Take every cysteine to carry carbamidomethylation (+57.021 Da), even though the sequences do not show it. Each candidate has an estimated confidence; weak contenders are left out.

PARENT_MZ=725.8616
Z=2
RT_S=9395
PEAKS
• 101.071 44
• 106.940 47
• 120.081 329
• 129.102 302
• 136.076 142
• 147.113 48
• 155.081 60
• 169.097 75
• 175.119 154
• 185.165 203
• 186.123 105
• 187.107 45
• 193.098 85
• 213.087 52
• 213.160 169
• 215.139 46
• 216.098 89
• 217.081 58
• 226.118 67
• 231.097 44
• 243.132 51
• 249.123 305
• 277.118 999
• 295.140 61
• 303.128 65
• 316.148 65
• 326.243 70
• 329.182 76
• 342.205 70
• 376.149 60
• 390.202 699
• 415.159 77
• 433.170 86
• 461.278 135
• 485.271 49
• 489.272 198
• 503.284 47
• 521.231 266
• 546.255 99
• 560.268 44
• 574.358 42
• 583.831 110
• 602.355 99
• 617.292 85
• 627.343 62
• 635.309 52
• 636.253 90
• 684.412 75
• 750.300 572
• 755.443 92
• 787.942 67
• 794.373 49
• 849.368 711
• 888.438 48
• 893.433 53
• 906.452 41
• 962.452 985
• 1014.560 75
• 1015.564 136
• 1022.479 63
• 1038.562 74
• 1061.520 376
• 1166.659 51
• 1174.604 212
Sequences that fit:
- FELVLVNDGSSDR (almost certain, 99%)
PTMs: none | Formula: C62H99N17O23 | Monoisotopic mass: 1449.7100 Da | Intensity explained: 68% | Cleavages seen: 8 of 12
Peak annotations: y1+ = 175.119; y5+ = 521.231; y6+ = 636.253; y7+ = 750.300; y8+ = 849.368; y9+ = 962.452; y10+ = 1061.520; y11+ = 1174.604; b2+ = 277.118; b3+ = 390.202; b4+ = 489.272; b5+ = 602.355; a2+ = 249.123; a4+ = 461.278; a5+ = 574.358; internal-LV-CO = 185.165; internal-LV = 213.160; internal-EL-CO = 215.139; internal-EL = 243.132; internal-LVL = 326.243; internal-ELV = 342.205; imm F = 120.081

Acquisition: The sample: organism: Synechococcus; treatment: uninfected. Digestion protease: trypsin. Instrument and fragmentation method: Q Exactive, HCD.